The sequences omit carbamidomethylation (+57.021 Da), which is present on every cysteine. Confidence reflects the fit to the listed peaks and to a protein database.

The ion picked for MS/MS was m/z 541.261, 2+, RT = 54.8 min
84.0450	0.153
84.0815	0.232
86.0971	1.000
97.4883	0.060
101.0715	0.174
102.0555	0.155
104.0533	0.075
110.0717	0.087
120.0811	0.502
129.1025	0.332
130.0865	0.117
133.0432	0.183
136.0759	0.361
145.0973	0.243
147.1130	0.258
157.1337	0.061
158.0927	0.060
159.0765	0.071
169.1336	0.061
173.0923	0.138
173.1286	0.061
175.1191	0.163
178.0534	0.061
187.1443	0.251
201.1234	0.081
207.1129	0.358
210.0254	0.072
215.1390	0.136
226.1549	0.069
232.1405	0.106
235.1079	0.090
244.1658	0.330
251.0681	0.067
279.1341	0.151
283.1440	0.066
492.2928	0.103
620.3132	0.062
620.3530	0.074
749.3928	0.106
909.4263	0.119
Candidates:
* TACEQFLGR [0.99]
PTMs: only the fixed ones
Formula: C45H72N14O15S
Monoisotopic mass: 1080.5022 Da
Share of listed intensity explained: 48%
Backbone bonds with an ion: 6 of 8
Neutral mass: 1080.507 Da
Order taken from the database: T1-A2, F6-L7
Ions assigned:
- E-18 immonium, 84.0450
- L/I immonium, 86.0971
- Q immonium, 101.0715
- E immonium, 102.0555
- F immonium, 120.0811
- C(cam) immonium, 133.0432
- a2, 145.0973
- y1-17, 158.0927
- b2, 173.0923
- y1, 175.1191
- y2, 232.1405
- y4, 492.2928
- y5, 620.3530
- y6, 749.3928
- y7, 909.4263

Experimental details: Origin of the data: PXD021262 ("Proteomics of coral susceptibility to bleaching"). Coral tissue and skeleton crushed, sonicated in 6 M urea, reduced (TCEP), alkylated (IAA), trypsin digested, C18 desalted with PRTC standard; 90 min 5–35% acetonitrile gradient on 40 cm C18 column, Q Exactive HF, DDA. Sample details: organism: Montipora capitata; material: coral tissue and skeletal matrix. The sample was digested using trypsin. Ion dissociation was performed by HCD.